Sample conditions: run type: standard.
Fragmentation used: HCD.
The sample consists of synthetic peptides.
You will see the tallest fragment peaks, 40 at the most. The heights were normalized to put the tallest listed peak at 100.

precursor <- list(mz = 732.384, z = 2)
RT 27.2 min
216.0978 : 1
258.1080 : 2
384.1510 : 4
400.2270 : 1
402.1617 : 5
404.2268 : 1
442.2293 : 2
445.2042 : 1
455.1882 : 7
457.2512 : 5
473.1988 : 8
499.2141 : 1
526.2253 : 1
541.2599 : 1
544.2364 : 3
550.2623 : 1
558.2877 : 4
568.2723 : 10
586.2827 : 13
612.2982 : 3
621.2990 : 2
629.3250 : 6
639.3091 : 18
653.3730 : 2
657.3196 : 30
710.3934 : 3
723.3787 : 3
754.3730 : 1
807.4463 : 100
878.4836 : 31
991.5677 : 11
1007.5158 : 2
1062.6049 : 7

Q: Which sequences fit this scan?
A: SGAGEALAPGPVGPQR, probability 0.99

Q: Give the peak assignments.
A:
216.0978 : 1 b3
258.1080 : 2 int. AGE
384.1510 : 4 b5-H2O
400.2270 : 1 y3
402.1617 : 5 b5
404.2268 : 1 y8^2+
442.2293 : 2 unassigned
445.2042 : 1 a6
455.1882 : 7 b6-H2O
457.2512 : 5 y4
473.1988 : 8 b6
499.2141 : 1 unassigned
526.2253 : 1 unassigned
541.2599 : 1 unassigned
544.2364 : 3 unassigned
550.2623 : 1 unassigned
558.2877 : 4 a7
568.2723 : 10 b7-H2O
586.2827 : 13 b7
612.2982 : 3 unassigned
621.2990 : 2 unassigned
629.3250 : 6 a8
639.3091 : 18 b8-H2O
653.3730 : 2 y6
657.3196 : 30 b8
710.3934 : 3 y7
723.3787 : 3 precursor-H2O^2+
754.3730 : 1 b9
807.4463 : 100 y8
878.4836 : 31 y9
991.5677 : 11 y10
1007.5158 : 2 b12
1062.6049 : 7 y11

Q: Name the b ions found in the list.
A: b3, b5, b6, b7, b8, b9 and b12.

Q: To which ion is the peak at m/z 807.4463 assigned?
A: The m/z 807.4463 peak is y8, meaning the last 8 residues (PGPVGPQR), charge 1+.

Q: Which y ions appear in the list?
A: y3, y4, y6, y7, y8, y9, y10 and y11.

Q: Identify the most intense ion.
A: That's y8 at m/z 807.4463, in other words the last 8 residues (PGPVGPQR), charge 1+.